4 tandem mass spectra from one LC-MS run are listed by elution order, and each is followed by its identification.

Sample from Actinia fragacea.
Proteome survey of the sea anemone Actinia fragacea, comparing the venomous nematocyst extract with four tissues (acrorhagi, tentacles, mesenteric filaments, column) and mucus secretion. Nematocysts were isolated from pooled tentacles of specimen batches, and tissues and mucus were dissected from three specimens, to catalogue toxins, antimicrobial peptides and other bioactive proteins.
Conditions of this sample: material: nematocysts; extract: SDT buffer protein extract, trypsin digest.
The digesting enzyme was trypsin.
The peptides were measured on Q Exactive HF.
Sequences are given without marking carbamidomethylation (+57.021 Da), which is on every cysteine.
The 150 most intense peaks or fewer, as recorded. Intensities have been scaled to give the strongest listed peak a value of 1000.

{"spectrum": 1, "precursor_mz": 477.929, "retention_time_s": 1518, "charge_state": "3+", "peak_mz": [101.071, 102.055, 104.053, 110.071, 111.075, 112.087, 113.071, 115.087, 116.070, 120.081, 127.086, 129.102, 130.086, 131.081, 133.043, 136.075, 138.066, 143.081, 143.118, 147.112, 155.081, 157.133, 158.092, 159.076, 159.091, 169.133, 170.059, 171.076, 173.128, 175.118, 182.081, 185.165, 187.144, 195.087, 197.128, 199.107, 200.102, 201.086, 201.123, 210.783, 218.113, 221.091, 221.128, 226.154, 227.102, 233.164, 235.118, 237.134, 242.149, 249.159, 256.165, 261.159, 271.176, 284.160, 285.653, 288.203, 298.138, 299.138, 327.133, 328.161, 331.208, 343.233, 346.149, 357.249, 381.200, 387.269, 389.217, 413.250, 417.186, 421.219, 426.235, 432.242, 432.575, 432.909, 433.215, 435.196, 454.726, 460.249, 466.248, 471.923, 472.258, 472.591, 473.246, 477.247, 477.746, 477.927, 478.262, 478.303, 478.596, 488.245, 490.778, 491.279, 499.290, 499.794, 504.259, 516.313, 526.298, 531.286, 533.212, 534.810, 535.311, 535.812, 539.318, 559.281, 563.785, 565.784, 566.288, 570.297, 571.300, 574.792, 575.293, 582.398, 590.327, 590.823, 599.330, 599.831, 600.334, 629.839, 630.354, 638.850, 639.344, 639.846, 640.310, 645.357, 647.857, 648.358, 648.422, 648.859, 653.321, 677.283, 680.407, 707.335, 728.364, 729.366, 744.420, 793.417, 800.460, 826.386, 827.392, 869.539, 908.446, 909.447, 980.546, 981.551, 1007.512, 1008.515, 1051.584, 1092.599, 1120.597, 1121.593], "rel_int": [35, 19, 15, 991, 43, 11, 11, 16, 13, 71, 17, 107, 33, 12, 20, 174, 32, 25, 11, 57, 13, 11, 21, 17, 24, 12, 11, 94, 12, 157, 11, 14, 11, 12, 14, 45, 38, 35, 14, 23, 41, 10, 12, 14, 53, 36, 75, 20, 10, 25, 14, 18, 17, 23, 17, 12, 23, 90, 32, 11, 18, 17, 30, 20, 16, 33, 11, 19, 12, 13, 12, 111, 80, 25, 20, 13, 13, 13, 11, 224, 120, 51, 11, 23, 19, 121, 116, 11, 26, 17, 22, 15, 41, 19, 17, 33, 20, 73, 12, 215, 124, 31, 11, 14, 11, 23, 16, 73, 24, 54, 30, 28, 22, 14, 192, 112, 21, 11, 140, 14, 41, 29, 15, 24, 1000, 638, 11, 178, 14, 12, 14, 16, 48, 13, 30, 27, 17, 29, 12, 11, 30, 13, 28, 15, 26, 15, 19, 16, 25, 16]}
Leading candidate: HPEAPRVEEVIR 99%
Molecular formula: C62H102N20O19 | Calculated monoisotopic mass: 1430.7630 Da | Intensity explained: 68% | Cleavages seen: 10 of 11 | Precursor neutral mass: 1430.765 Da
Explained peaks:
m/z 102.055: E immonium
m/z 110.071: H immonium
m/z 111.075: H immonium isotope
m/z 112.087: R-NH3 immonium
m/z 158.092: y1-NH3
m/z 175.118: y1
m/z 199.107: internal PE-CO
m/z 201.086: internal EA
m/z 227.102: internal PE
m/z 235.118: b2
m/z 271.176: y2-NH3
m/z 288.203: y2
m/z 298.138: internal PEA
m/z 346.149: b3-H2O
m/z 387.269: y3
m/z 417.186: b4-H2O
m/z 432.242: y11 3+
m/z 432.575: y11 3+ isotope
m/z 432.909: y11 3+ 2nd isotope
m/z 435.196: b4
m/z 471.923: prec-H2O 3+
m/z 472.258: prec-H2O 3+ isotope
m/z 472.591: prec-H2O 3+ 2nd isotope
m/z 477.927: prec 3+
m/z 478.262: prec 3+ isotope
m/z 478.596: prec 3+ 2nd isotope
m/z 490.778: y8-NH3 2+
m/z 491.279: y8-NH3 2+ isotope
m/z 499.290: y8 2+
m/z 499.794: y8 2+ isotope
m/z 516.313: y4
m/z 526.298: y9-NH3 2+
m/z 534.810: y9 2+
m/z 535.311: y9 2+ isotope
m/z 535.812: y9 2+ 2nd isotope
m/z 563.785: b10-H2O 2+
m/z 590.327: y10-H2O 2+
m/z 590.823: y10-H2O 2+ isotope
m/z 599.330: y10 2+
m/z 599.831: y10 2+ isotope
m/z 600.334: y10 2+ 2nd isotope
m/z 638.850: y11-H2O 2+
m/z 639.344: y11-NH3 2+
m/z 639.846: y11-NH3 2+ isotope
m/z 645.357: y5
m/z 647.857: y11 2+
m/z 648.358: y11 2+ isotope
m/z 648.859: y11 2+ 2nd isotope
m/z 744.420: y6
m/z 980.546: y8-NH3
m/z 981.551: y8-NH3 isotope
m/z 1051.584: y9-NH3

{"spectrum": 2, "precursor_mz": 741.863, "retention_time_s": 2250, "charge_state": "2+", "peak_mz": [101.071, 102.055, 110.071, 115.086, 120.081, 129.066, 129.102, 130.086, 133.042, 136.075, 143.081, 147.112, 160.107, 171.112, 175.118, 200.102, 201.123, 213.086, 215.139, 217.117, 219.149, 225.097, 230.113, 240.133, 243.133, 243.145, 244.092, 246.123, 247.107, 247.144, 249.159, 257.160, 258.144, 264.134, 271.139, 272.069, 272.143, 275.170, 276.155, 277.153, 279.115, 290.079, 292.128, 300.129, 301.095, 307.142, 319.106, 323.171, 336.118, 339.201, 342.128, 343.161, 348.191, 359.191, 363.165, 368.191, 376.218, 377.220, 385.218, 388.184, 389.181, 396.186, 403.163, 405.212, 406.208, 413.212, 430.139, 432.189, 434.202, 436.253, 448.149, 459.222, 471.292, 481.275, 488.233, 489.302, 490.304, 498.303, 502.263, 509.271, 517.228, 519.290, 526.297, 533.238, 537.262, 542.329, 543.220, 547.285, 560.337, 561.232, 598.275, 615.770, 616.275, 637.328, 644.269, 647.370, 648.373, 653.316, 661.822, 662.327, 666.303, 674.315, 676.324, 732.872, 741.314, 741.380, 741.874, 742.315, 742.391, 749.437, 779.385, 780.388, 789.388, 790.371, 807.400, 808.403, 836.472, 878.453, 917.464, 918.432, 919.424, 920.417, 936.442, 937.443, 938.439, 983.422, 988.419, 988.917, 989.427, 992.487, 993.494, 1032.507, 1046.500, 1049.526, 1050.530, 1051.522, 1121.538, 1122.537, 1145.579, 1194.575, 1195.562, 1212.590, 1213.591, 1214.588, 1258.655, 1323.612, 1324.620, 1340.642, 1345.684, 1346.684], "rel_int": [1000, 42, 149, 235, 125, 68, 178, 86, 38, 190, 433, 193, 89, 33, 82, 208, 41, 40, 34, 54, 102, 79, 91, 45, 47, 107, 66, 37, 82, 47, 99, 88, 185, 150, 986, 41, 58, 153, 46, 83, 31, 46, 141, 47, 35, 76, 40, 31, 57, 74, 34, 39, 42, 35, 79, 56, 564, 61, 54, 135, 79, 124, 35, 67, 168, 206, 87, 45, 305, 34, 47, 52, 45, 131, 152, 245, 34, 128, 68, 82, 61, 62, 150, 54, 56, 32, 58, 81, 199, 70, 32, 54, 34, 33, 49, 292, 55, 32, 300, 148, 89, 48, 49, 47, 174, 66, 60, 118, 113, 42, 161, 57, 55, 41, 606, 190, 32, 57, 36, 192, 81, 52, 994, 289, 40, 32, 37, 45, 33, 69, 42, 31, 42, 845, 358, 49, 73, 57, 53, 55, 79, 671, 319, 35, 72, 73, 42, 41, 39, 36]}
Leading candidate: AAQYLECSALTQK 90%
Molecular formula: C63H103N17O22S | Calculated monoisotopic mass: 1481.7184 Da | Intensity explained: 70% | Cleavages seen: 11 of 12 | Precursor neutral mass: 1481.711 Da
Explained peaks:
m/z 101.071: Q immonium
m/z 102.055: E immonium
m/z 115.086: a2
m/z 129.102: y1-H2O
m/z 130.086: y1-NH3
m/z 133.042: C(cam) immonium
m/z 136.075: Y immonium
m/z 143.081: b2
m/z 147.112: y1
m/z 200.102: internal AQ
m/z 215.139: internal LT
m/z 230.113: internal TQ
m/z 243.133: internal LE
m/z 243.145: a3
m/z 249.159: internal YL-CO
m/z 257.160: y2-H2O
m/z 258.144: y2-NH3
m/z 264.134: internal QY-CO
m/z 271.139: b3
m/z 272.069: internal EC-H2O
m/z 272.143: b3 isotope
m/z 275.170: y2
m/z 277.153: internal YL
m/z 290.079: internal EC
m/z 292.128: internal QY
m/z 301.095: internal CSA-H2O
m/z 319.106: internal CSA
m/z 359.191: y3-NH3
m/z 363.165: internal AQY
m/z 376.218: y3
m/z 377.220: y3 isotope
m/z 403.163: internal LEC
m/z 405.212: internal QYL
m/z 406.208: a4
m/z 432.189: internal CSAL
m/z 434.202: b4
m/z 448.149: internal ECSA
m/z 471.292: y4-H2O
m/z 489.302: y4
m/z 490.304: y4 isotope
m/z 519.290: a5
m/z 542.329: y5-H2O
m/z 547.285: b5
m/z 560.337: y5
m/z 647.370: y6
m/z 648.373: y6 isotope
m/z 661.822: y11-H2O 2+
m/z 662.327: y11-H2O 2+ isotope
m/z 676.324: b6
m/z 789.388: y7-H2O
m/z 790.371: y7-NH3
m/z 807.400: y7
m/z 808.403: y7 isotope
m/z 918.432: y8-H2O
m/z 936.442: y8
m/z 937.443: y8 isotope
m/z 938.439: y8 2nd isotope
m/z 1032.507: y9-NH3
m/z 1049.526: y9
m/z 1050.530: y9 isotope
m/z 1194.575: y10-H2O
m/z 1195.562: y10-NH3
m/z 1212.590: y10
m/z 1213.591: y10 isotope
m/z 1214.588: y10 2nd isotope
m/z 1323.612: y11-NH3
m/z 1324.620: y11-NH3 isotope
m/z 1340.642: y11

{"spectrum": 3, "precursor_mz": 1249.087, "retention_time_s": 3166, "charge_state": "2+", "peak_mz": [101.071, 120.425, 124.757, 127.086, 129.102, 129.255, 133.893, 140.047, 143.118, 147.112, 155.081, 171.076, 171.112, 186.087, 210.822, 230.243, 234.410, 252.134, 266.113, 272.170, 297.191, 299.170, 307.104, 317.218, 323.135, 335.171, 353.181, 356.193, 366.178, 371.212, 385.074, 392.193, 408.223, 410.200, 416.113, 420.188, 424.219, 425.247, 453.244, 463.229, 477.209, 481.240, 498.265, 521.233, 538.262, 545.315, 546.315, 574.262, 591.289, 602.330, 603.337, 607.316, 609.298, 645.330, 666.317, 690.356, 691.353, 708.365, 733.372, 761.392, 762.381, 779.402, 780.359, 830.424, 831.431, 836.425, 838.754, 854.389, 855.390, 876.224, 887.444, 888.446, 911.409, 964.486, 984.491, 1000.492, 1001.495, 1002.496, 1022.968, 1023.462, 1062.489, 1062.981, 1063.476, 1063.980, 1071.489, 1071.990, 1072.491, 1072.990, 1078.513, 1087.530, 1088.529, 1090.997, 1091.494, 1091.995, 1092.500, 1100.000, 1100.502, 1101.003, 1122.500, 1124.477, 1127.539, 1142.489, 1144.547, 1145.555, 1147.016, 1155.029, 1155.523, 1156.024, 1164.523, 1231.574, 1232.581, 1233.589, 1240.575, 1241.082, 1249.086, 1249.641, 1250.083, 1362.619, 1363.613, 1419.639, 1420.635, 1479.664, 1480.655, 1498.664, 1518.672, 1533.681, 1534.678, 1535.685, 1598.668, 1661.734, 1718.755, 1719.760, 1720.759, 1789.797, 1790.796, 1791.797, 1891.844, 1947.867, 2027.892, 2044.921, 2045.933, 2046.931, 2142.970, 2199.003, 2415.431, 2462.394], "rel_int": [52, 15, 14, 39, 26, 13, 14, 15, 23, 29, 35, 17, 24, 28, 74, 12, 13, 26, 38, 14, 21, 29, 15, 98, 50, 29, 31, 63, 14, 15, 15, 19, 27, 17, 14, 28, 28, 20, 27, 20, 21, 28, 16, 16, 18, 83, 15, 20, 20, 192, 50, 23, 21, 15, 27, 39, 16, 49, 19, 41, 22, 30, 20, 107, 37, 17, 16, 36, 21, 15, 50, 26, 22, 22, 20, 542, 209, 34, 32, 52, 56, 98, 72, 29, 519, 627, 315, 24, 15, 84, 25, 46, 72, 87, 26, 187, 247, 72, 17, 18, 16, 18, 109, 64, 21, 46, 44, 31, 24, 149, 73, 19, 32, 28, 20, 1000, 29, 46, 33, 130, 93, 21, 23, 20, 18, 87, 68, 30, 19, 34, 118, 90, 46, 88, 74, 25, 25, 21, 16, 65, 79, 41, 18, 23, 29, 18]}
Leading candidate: GLQGPPGTAGQNGMSGSP(+15.99)GPMGPMGLK 99%
Molecular formula: C103H169N31O35S3 | Calculated monoisotopic mass: 2496.1559 Da | Intensity explained: 76% | Cleavages seen: 23 of 26 | Precursor neutral mass: 2496.159 Da
Explained peaks:
m/z 101.071: Q immonium
m/z 127.086: internal GP-CO
m/z 129.102: y1-H2O
m/z 143.118: a2
m/z 147.112: y1
m/z 155.081: internal GP
m/z 171.076: internal P(+15.99)G
m/z 171.112: b2
m/z 186.087: internal QG
m/z 252.134: internal GPP
m/z 299.170: b3
m/z 317.218: y3
m/z 353.181: internal PPGT
m/z 356.193: b4
m/z 424.219: internal PPGTA
m/z 425.247: a5
m/z 453.244: b5
m/z 481.240: internal PPGTAG
m/z 545.315: y5
m/z 546.315: y5 isotope
m/z 602.330: y6
m/z 603.337: y6 isotope
m/z 607.316: b7
m/z 690.356: b8-H2O
m/z 691.353: b8-H2O isotope
m/z 708.365: b8
m/z 733.372: y7
m/z 761.392: b9-H2O
m/z 762.381: b9-NH3
m/z 779.402: b9
m/z 830.424: y8
m/z 831.431: y8 isotope
m/z 836.425: b10
m/z 887.444: y9
m/z 888.446: y9 isotope
m/z 964.486: b11
m/z 1000.492: y10
m/z 1001.495: y10 isotope
m/z 1002.496: y10 2nd isotope
m/z 1022.968: y22 2+
m/z 1023.462: y22 2+ isotope
m/z 1062.489: y23-H2O 2+
m/z 1062.981: y23-NH3 2+
m/z 1063.476: y23-NH3 2+ isotope
m/z 1063.980: y23-NH3 2+ 2nd isotope
m/z 1071.489: y23 2+
m/z 1071.990: y23 2+ isotope
m/z 1072.491: y23 2+ 2nd isotope
m/z 1072.990: y23 2+ 3rd isotope
m/z 1087.530: y11
m/z 1088.529: y11 isotope
m/z 1090.997: y24-H2O 2+
m/z 1091.494: y24-NH3 2+
m/z 1091.995: y24-NH3 2+ isotope
m/z 1092.500: y24-NH3 2+ 2nd isotope
m/z 1100.000: y24 2+
m/z 1100.502: y24 2+ isotope
m/z 1101.003: y24 2+ 2nd isotope
m/z 1144.547: y12
m/z 1145.555: y12 isotope
m/z 1155.029: y25-H2O 2+
m/z 1155.523: y25-H2O 2+ isotope
m/z 1156.024: y25-H2O 2+ 2nd isotope
m/z 1231.574: y13
m/z 1232.581: y13 isotope
m/z 1233.589: y13 2nd isotope
m/z 1240.575: prec-NH3 2+
m/z 1241.082: prec-NH3 2+ isotope
m/z 1249.086: prec 2+
m/z 1362.619: y14
m/z 1363.613: y14 isotope
m/z 1419.639: y15
m/z 1420.635: y15 isotope
m/z 1479.664: b17-H2O
m/z 1480.655: b17-NH3
m/z 1533.681: y16
m/z 1534.678: y16 isotope
m/z 1535.685: y16 2nd isotope
m/z 1661.734: y17
m/z 1718.755: y18
m/z 1719.760: y18 isotope
m/z 1720.759: y18 2nd isotope
m/z 1789.797: y19
m/z 1790.796: y19 isotope
m/z 1791.797: y19 2nd isotope
m/z 1947.867: y21
m/z 2027.892: y22-NH3
m/z 2044.921: y22
m/z 2045.933: y22 isotope
m/z 2046.931: y22 2nd isotope
m/z 2199.003: y24

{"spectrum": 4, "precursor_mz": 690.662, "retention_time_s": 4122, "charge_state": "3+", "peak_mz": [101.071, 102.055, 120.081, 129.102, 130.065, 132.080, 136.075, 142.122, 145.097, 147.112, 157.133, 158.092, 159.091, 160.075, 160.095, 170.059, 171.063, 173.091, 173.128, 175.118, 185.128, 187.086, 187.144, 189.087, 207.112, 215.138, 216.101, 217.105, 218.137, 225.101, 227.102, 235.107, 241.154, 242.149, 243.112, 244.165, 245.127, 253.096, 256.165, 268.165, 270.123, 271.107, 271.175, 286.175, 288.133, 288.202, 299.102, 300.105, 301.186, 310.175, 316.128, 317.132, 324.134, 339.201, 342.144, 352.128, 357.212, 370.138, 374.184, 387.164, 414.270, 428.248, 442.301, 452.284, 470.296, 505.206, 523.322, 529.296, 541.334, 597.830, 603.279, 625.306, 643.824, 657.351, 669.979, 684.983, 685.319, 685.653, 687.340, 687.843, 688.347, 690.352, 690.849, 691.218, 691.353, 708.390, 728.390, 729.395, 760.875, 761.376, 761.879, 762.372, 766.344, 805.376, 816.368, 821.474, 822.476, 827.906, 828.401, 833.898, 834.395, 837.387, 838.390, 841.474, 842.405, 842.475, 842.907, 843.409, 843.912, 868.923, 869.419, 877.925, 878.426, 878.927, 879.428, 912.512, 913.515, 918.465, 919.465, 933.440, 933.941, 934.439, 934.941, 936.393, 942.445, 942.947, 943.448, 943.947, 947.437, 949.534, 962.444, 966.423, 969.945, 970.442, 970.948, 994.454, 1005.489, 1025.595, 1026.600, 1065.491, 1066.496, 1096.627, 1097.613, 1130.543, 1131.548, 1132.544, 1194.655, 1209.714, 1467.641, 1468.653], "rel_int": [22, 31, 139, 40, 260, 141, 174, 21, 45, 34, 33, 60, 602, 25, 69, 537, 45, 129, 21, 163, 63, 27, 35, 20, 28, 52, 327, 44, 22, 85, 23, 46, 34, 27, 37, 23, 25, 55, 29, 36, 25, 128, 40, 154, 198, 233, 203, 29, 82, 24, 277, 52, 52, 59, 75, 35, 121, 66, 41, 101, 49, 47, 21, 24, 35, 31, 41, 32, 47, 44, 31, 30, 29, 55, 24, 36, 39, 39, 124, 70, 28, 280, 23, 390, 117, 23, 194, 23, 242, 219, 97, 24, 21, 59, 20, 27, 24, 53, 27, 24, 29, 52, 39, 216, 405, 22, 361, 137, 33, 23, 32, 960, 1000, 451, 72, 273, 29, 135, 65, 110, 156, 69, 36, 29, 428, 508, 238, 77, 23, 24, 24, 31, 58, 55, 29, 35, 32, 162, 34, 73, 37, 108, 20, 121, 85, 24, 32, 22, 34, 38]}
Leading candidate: WEAYFSRPDIDSWELR 99%
Molecular formula: C96H132N24O28 | Calculated monoisotopic mass: 2068.9643 Da | Intensity explained: 57% | Cleavages seen: 12 of 15 | Precursor neutral mass: 2068.964 Da
Explained peaks:
m/z 102.055: E immonium
m/z 120.081: F immonium
m/z 136.075: Y immonium
m/z 158.092: y1-NH3
m/z 159.091: W immonium
m/z 160.095: W immonium isotope
m/z 175.118: y1
m/z 207.112: internal AY-CO
m/z 235.107: internal AY
m/z 271.175: y2-NH3
m/z 288.133: a2
m/z 288.202: y2
m/z 316.128: b2
m/z 317.132: b2 isotope
m/z 387.164: b3
m/z 643.824: y10 2+
m/z 684.983: prec-NH3 3+
m/z 685.319: prec-NH3 3+ isotope
m/z 685.653: prec-NH3 3+ 2nd isotope
m/z 687.340: y11 2+
m/z 687.843: y11 2+ isotope
m/z 688.347: y11 2+ 2nd isotope
m/z 760.875: y12 2+
m/z 761.376: y12 2+ isotope
m/z 761.879: y12 2+ 2nd isotope
m/z 805.376: y6
m/z 833.898: y13-NH3 2+
m/z 834.395: y13-NH3 2+ isotope
m/z 842.405: y13 2+
m/z 842.907: y13 2+ isotope
m/z 843.409: y13 2+ 2nd isotope
m/z 843.912: y13 2+ 3rd isotope
m/z 868.923: y14-H2O 2+
m/z 869.419: y14-NH3 2+
m/z 877.925: y14 2+
m/z 878.426: y14 2+ isotope
m/z 878.927: y14 2+ 2nd isotope
m/z 879.428: y14 2+ 3rd isotope
m/z 918.465: y7
m/z 919.465: y7 isotope
m/z 933.440: y15-H2O 2+
m/z 933.941: y15-H2O 2+ isotope
m/z 934.439: y15-H2O 2+ 2nd isotope
m/z 934.941: y15-H2O 2+ 3rd isotope
m/z 942.445: y15 2+
m/z 942.947: y15 2+ isotope
m/z 943.448: y15 2+ 2nd isotope
m/z 943.947: y15 2+ 3rd isotope
m/z 1130.543: y9
m/z 1131.548: y9 isotope
m/z 1132.544: y9 2nd isotope
m/z 1467.641: b12
m/z 1468.653: b12 isotope